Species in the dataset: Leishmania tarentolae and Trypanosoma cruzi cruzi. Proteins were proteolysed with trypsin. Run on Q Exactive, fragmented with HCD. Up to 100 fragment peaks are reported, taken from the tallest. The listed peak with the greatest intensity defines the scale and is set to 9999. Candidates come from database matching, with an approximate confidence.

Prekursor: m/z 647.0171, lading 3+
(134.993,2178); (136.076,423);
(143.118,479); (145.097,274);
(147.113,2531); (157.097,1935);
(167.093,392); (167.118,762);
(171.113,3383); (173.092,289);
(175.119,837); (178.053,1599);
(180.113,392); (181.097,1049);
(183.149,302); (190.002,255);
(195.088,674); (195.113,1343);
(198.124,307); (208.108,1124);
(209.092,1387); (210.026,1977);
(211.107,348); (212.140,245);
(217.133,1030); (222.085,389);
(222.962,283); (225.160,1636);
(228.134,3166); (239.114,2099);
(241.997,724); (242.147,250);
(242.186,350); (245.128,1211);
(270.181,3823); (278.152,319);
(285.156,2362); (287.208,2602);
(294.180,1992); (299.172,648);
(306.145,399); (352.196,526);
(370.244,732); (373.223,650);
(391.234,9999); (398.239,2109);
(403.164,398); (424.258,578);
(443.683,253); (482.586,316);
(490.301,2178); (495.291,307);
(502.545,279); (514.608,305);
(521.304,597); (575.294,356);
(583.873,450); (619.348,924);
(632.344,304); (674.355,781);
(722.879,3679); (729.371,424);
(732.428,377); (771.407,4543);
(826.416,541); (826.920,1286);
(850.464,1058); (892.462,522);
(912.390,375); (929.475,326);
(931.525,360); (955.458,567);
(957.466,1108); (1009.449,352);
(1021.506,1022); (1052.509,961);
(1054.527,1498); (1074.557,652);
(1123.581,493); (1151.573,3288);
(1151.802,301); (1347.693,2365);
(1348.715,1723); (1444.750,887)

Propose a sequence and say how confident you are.
LGVQPPPTKEC(cam)IEVPFK
ID confidence: secure

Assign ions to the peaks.
y_3 = 391.234, y_13(2+) = 771.407, b_3 = 270.181, y_12(2+) = 722.879, b_2 = 171.113, int. VQ = 228.134, y_1 = 147.113, y_11 = 1347.693, int. GVQ = 285.156, y_4 = 490.301, b_4 = 398.239, y_2 = 294.180, int. GV = 157.097, int. PP = 195.113, y_14-17(2+) = 826.920, int. PF = 245.128, int. PF-28 = 217.133, y_8 = 1021.506, y_5 = 619.348, y_12 = 1444.750, y_11(2+) = 674.355, int. PP-28 = 167.118, a_4 = 370.244, y_3-18 = 373.223, int. PPPTK = 521.304, int. PPTK = 424.258, y_14-18(2+) = 826.416, y_7 = 892.462, a_2 = 143.118, int. EC(cam)I = 403.164, y_6 = 732.428, y_9(2+) = 575.294, a_3 = 242.186, b_5 = 495.291